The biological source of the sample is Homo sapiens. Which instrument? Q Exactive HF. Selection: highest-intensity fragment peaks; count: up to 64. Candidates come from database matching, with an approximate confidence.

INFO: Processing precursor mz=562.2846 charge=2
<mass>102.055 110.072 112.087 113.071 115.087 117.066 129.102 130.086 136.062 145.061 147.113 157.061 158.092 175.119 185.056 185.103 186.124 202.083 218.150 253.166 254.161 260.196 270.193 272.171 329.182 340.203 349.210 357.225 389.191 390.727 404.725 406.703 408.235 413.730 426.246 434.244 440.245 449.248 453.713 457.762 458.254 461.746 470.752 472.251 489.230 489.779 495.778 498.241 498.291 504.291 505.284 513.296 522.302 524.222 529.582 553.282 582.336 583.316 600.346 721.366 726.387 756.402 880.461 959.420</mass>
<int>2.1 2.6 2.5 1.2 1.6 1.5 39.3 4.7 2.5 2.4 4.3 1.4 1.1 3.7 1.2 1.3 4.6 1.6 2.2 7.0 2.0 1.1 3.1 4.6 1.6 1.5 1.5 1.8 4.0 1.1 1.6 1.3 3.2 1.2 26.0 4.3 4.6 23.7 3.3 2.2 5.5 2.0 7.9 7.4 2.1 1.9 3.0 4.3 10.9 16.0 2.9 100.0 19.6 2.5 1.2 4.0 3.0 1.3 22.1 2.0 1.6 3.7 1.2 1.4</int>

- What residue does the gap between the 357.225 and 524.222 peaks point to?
  Spacing 166.997 -> serine (S) with phosphorylation, residue mass 166.998.

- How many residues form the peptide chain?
  9 amino acid residues.

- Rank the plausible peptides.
  IRSS[Phospho]PREAK (confident)

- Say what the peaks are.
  [(147.113, "y1"), (218.150, "y2"), (600.346, "y5"), (270.193, "b2"), (357.225, "b3"), (524.222, "b4"), (389.191, "b6 2+"), (453.713, "b7 2+"), (489.230, "b8 2+"), (129.102, "y1-H2O"), (130.086, "y1-NH3"), (329.182, "y3-H2O"), (582.336, "y5-H2O"), (583.316, "y5-NH3"), (756.402, "y7-H3PO4"), (253.166, "b2-NH3"), (426.246, "b4-H3PO4"), (404.725, "b7-H3PO4 2+"), (440.245, "b8-H3PO4 2+"), (513.296, "parent-H3PO4 2+"), (553.282, "parent-H2O 2+"), (254.161, "internal PR"), (102.055, "imm. E"), (112.087, "imm. R-NH3")]